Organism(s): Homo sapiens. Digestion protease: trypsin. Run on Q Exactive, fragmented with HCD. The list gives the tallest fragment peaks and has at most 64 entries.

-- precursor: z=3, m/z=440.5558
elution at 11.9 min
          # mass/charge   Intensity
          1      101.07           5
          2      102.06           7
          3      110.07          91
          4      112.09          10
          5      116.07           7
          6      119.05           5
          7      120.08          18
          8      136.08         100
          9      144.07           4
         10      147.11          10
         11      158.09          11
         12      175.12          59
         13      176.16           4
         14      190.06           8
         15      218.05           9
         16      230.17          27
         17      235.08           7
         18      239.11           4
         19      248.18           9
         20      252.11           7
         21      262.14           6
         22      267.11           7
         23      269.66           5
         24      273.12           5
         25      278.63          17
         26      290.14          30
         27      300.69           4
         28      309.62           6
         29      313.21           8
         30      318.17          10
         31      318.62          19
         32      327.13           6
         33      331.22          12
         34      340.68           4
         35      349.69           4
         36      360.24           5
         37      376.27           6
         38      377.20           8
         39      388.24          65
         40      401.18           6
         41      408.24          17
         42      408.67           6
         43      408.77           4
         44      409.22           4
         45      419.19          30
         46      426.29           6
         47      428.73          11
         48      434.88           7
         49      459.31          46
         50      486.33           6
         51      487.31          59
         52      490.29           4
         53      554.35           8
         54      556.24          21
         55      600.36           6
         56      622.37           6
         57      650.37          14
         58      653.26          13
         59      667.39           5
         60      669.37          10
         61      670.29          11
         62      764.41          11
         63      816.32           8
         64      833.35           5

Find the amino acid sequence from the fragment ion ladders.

The precursor, m/z 440.5558 with charge state 3+, has neutral mass 1318.646 Da.

y-ion series, C-terminus onward, starting at 19.018 (water plus a proton):
y1 175.12: +156.10 = R
y2 290.14: +115.02 = D
y3 419.19: +129.05 = E
y4 556.24: +137.05 = H
y5 670.29: +114.05 = N
y6 833.35: +163.06 = Y
From the final y ion to the whole peptide (MH+): 486.30 = a gap (could be R + T, after taking off the terminal +229.16, in either order)

b ladder, read from the N-terminal end, beginning with a proton (1.007):
b1 331.22: +330.21 = T with the terminal +229.16
b2 388.24: +57.02 = G
b3 487.31: +99.07 = V
b4 650.37: +163.06 = Y
b5 764.41: +114.04 = N

The matched sequence, [TMT6plex]-TGVYNHEDR, has a theoretical mass of 1318.647 Da.

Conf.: 0.99
Ion assignments:
| m/z | ion |
|---|---|
| 102.06 | Imm-E |
| 110.07 | Imm-H |
| 112.09 | Imm-R-NH3 |
| 136.08 | Imm-Y |
| 158.09 | y1-NH3 |
| 175.12 | y1 |
| 230.17 | tag ion |
| 239.11 | internal-HE-CO |
| 252.11 | internal-NH |
| 267.11 | internal-HE |
| 273.12 | y2-NH3 |
| 278.63 | y4^2 |
| 290.14 | y2 |
| 327.13 | y5-NH3^2 |
| 331.22 | b1 |
| 360.24 | a2 |
| 388.24 | b2 |
| 401.18 | y3-H2O |
| 408.67 | y6-NH3^2 |
| 419.19 | y3 |
| 434.88 | precursor-NH3^3 |
| 459.31 | a3 |
| 487.31 | b3 |
| 556.24 | y4 |
| 622.37 | a4 |
| 650.37 | b4 |
| 653.26 | y5-NH3 |
| 670.29 | y5 |
| 764.41 | b5 |
| 816.32 | y6-NH3 |
| 833.35 | y6 |